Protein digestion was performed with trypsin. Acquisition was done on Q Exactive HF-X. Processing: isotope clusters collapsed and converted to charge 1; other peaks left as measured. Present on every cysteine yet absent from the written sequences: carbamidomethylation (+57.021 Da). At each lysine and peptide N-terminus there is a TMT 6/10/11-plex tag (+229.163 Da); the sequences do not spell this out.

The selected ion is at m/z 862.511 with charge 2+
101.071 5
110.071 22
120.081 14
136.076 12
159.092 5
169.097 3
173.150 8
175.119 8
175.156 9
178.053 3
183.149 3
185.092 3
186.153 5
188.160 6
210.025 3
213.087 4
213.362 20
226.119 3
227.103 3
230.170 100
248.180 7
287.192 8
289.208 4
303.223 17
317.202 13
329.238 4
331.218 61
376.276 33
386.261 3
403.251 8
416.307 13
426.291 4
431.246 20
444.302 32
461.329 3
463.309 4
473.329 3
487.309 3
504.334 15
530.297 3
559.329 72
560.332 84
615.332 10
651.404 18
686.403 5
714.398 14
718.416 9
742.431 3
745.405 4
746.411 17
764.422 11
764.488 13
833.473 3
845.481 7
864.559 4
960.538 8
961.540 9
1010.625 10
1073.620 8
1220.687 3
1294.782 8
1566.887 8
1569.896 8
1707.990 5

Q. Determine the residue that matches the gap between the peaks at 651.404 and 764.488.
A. Gap of 113.084 observed, consistent with residue mass 113.084 for leucine or isoleucine (L/I).

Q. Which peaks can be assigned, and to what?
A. 376.276 (y1), 504.334 (y2), 651.404 (y3), 764.488 (y4), 1010.625 (y6), 317.202 (b1), 431.246 (b2), 615.332 (b4), 714.398 (b5), 960.538 (b7), 1073.620 (b8), 1220.687 (b9), 487.309 (y2-17), 289.208 (a1), 403.251 (a2), 686.403 (a5), 530.297 (int. PSVFV), 101.071 (imm. Q), 120.081 (imm. F), 230.170 (intact tag), 961.540 (b7 M+1)

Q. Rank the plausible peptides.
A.
  SNPSVFVIFQK, 0.99

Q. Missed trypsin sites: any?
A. Zero.